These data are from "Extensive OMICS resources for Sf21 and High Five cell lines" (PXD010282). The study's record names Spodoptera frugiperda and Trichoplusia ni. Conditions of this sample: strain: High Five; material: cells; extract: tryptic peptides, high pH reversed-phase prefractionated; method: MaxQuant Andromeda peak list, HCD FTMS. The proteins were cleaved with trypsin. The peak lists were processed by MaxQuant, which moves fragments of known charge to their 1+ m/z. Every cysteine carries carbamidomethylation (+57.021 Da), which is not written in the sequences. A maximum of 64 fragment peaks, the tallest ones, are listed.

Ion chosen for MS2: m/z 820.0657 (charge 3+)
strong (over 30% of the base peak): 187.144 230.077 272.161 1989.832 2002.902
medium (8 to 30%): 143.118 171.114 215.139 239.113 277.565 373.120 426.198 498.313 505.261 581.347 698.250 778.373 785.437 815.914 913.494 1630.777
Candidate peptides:
1. TLGLAPCDPNNTYQQWTITHK, probability 90%
Mods: only the fixed ones | Monoisotopic mass: 2457.1747 Da | Mass error: +0.2 ppm | Bonds covered: 7 of 20
Fragment assignments:
498.313  y4
785.437  y6
913.494  y7
1630.777  y13
815.914  y13²⁺
2002.902  y16
215.139  b2
272.161  b3
581.347  y5-H2O
187.144  a2
143.118  int(LG-CO)
171.114  int(LG)
239.113  int(TH)
373.120  int(PCD)